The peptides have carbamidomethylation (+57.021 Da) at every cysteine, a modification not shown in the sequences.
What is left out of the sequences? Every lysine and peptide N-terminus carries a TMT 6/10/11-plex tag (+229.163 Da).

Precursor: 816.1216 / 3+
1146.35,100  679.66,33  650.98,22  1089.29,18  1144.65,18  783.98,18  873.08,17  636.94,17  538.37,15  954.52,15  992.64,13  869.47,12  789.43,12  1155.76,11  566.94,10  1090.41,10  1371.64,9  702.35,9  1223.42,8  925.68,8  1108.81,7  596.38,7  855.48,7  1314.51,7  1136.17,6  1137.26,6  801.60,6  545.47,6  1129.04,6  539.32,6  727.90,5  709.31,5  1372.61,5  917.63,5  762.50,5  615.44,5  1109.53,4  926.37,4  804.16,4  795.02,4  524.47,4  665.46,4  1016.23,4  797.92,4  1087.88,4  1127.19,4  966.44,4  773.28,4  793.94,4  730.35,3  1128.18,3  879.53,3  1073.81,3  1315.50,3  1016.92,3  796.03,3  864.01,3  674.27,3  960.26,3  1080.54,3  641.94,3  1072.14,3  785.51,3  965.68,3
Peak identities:
| m/z | ion |
|---|---|
| 596.38 | y6 |
| 650.98 | b9^2 |
| 679.66 | b10^2 |
| 702.35 | b5 |
| 709.31 | y7 |
| 727.90 | b11^2 |
| 869.47 | b14^2 |
| 873.08 | y16^2 |
| 879.53 | y9 |
| 954.52 | b16^2 |
| 992.64 | y10 |
| 1080.54 | y20^2 |
| 1146.35 | y12 |
Rank 1: GQTGEKGP(ox)AGPP(ox)GLLGPP(ox)GPR
Assignment confidence: 45%
Neutral mass: 2445.343 Da

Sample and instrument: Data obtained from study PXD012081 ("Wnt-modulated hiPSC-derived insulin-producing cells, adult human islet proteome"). Species: Homo sapiens. The sample: run type: fraction series; material: hiPSC-derived pancreatic endocrine cells and adult pancreatic islets (mixed in TMT pool); extract: basic pH reversed-phase peptide fraction. Enzyme: trypsin. Fragmentation was carried out by CID, with Orbitrap Fusion as the instrument. Expect fragment mass errors of up to 0.5 m/z.